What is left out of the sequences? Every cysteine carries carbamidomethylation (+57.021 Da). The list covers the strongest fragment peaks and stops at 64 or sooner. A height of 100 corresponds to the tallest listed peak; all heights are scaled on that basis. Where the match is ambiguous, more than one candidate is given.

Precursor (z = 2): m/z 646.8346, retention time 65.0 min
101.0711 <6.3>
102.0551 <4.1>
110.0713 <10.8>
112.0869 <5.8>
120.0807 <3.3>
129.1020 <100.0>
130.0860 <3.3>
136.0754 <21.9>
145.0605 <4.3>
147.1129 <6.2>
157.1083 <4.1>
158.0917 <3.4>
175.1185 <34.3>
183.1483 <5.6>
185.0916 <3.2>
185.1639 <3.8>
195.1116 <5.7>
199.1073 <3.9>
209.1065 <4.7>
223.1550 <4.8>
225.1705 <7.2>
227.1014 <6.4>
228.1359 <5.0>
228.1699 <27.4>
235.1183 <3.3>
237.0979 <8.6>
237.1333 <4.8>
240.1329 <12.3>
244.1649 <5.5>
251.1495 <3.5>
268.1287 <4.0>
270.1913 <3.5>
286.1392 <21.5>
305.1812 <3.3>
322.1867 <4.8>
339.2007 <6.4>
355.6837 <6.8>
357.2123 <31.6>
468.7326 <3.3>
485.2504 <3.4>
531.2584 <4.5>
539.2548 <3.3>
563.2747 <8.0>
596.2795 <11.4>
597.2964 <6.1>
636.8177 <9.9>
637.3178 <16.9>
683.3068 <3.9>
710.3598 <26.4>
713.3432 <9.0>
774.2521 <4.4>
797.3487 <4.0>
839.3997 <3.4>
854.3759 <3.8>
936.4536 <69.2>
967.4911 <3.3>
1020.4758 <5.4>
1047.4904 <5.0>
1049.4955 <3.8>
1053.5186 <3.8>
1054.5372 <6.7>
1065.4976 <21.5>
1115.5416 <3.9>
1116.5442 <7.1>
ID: VKEPEPQYFR
Certainty: near certain, 99%
Theoretical neutral mass: 1291.6561 Da | Precursor mass error: -1.1 ppm | Cleavages seen: 8 of 9 | Source protein: Histone-lysine N-methyltransferase 2D (KMT2D, O14686) | Organism: Homo sapiens | Precursor neutral mass: 1291.655 Da | Residues the ladder does not order: P6-Q7
Peaks accounted for: 101.0711 imm Q, 102.0551 imm E, 112.0869 imm R-NH3, 120.0807 imm F, 136.0754 imm Y, 157.1083 y1-H2O, 158.0917 y1-NH3, 175.1185 y1, 199.1073 EP-CO internal, 227.1014 EP internal, 228.1699 b2, 322.1867 y2, 339.2007 b3-H2O, 355.6837 y5^2+, 357.2123 b3, 468.7326 y7^2+, 485.2504 y3, 596.2795 y4-NH3, 597.2964 y9^2+, 710.3598 y5, 839.3997 y6, 936.4536 y7, 1047.4904 y8-H2O, 1065.4976 y8

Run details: The sample was prepared from Homo sapiens. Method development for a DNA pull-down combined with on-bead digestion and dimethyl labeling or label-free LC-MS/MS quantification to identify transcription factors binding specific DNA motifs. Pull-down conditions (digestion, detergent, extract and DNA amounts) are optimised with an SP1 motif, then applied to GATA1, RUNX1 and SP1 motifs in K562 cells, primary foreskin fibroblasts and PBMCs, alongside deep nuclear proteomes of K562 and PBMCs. Sample conditions: strain: K562; treatment: none (nuclear proteome); extract: nuclear extract, FASP digest; method: label-free, SAX fractionation; fraction: SAX pH 11. The proteins underwent trypsin digestion. Dissociation method: HCD.